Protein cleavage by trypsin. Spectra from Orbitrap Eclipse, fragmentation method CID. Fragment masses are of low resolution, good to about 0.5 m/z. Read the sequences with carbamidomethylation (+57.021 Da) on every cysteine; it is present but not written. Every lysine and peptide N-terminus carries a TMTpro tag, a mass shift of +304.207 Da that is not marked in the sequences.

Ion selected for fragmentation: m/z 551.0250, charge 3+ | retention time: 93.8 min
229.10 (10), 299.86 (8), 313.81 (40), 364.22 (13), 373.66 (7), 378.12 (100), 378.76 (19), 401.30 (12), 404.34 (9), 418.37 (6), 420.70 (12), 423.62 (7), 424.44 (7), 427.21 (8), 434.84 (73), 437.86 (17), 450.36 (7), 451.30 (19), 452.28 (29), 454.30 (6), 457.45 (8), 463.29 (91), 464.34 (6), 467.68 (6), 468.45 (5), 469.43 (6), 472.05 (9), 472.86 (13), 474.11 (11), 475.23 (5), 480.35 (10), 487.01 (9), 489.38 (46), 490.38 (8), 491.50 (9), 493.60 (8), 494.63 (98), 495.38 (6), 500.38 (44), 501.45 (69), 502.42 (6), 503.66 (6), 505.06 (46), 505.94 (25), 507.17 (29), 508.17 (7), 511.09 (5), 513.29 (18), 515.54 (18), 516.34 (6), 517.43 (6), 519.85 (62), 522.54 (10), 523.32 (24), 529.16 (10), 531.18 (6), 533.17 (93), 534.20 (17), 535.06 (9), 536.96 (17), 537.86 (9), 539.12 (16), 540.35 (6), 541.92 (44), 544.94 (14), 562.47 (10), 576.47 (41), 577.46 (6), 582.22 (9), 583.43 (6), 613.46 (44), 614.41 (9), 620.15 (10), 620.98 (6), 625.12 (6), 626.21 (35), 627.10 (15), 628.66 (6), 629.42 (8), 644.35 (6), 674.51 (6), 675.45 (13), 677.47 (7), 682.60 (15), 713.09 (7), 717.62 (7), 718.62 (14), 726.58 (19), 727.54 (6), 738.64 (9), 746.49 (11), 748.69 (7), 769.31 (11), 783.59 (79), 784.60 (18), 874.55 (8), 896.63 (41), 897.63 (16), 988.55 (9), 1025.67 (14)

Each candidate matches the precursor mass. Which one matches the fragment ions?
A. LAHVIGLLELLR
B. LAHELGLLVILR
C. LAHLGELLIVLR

Result: B, LAHELGLLVILR. b and y ions that find a matching peak: 12 for A, 21 for B and 16 for C.

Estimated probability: 99%
Fragment ions:
ion	m/z
y3	401.30
y4	500.38
y5	613.46
y6	726.58
y7	783.59
y8	896.63
y9	1025.67
y9²⁺	513.29
y10²⁺	582.22
b1	418.37
b2	489.38
b3²⁺	313.81
b5²⁺	434.84
b6²⁺	463.29
b7²⁺	519.85
b8²⁺	576.47
b9²⁺	626.21
b10²⁺	682.60
b2+i	490.38
y5+i	614.41
y6+i	727.54
y7+i	784.60
y8+i	897.63